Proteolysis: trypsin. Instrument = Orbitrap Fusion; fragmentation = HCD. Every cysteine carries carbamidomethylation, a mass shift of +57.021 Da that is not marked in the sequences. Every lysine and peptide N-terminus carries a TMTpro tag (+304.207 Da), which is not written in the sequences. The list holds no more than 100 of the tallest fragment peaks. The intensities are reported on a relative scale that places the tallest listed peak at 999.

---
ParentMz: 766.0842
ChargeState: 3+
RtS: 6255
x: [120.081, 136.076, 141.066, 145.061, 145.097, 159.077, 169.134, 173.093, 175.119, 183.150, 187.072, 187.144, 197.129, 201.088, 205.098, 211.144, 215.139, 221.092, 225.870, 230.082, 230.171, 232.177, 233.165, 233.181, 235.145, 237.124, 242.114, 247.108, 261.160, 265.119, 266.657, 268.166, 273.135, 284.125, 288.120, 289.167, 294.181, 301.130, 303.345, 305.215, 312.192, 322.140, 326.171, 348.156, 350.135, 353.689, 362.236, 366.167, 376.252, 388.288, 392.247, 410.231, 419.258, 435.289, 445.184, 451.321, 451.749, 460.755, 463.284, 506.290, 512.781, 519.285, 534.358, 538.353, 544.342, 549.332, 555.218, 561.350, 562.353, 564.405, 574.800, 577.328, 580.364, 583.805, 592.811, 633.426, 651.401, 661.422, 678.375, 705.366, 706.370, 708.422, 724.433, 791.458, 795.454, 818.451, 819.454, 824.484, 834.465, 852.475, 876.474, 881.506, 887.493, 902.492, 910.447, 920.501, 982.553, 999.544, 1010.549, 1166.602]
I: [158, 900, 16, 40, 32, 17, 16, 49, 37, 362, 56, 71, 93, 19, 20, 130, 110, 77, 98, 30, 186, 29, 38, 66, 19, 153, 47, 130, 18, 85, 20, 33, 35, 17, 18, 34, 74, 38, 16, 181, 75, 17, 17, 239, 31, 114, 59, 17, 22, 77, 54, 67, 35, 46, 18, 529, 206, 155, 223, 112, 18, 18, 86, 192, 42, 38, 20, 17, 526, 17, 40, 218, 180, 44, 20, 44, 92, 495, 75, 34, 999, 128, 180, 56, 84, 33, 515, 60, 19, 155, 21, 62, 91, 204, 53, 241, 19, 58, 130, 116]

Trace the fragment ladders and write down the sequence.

A precursor at m/z 766.0842 with charge 3+ means a neutral mass of 2295.231 Da.

y fragments, read from the C-terminus, starting with one water and one proton (19.018):
y1 451.321: +432.303 = K(+304.21)
y2 580.364: +129.043 = E
y3 651.401: +71.037 = A
y4 708.422: +57.021 = G
y5 795.454: +87.032 = S
y6 852.475: +57.021 = G
y7 999.544: +147.069 = F
Difference between MH+ and the last y ion: 1296.69 = residues left unassigned

b ladder, read from the N-terminal end, beginning with a proton (1.007):
b1 392.247: +391.240 = S with the terminal +304.21
b2 506.290: +114.043 = N
b3 577.328: +71.038 = A
b4 706.370: +129.042 = E
b5 819.454: +113.084 = L/I
b6 920.501: +101.047 = T

Joining the ladders at b 920.501 and y 999.544: 377.20 = residues left unassigned

What the steps support is SNAELT(377.20 Da)FGSGAEK; they leave the rest open. Mass does not tell L from I, so L stands for either.

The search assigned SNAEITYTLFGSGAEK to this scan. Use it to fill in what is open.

The gap of 377.20 is YTL, calculated 377.195.
Its calculated mass is 2295.224 Da, and the precursor gives 2295.231.

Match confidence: 99%
Peak annotations:
  706.370 b4
  136.076 Y immonium
  451.321 y1
  562.353 y2-H2O
  819.454 b5
  920.501 b6
  348.156 int(TYT-H2O)
  577.328 b3
  902.492 b6-H2O
  305.215 intact tag
  580.364 y2
  120.081 F immonium
  852.475 y6
  237.124 int(TY-CO)
  247.108 int(TY-H2O)
  708.422 y4
  1166.602 b8-H2O
  506.290 b2
  215.139 int(IT)
  197.129 int(IT-H2O)
  651.401 y3
  265.119 int(TY)
  795.454 y5
  678.375 a4
  187.144 int(IT-CO)
  999.544 y7
  791.458 a5
  392.247 b1
  173.093 int(AE-CO)
  145.061 int(GS)
  549.332 a3
  233.165 int(LF-CO)
  205.098 int(FG)
  201.088 int(AE)
  834.465 y6-H2O
  261.160 int(LF)
  366.167 int(TYT)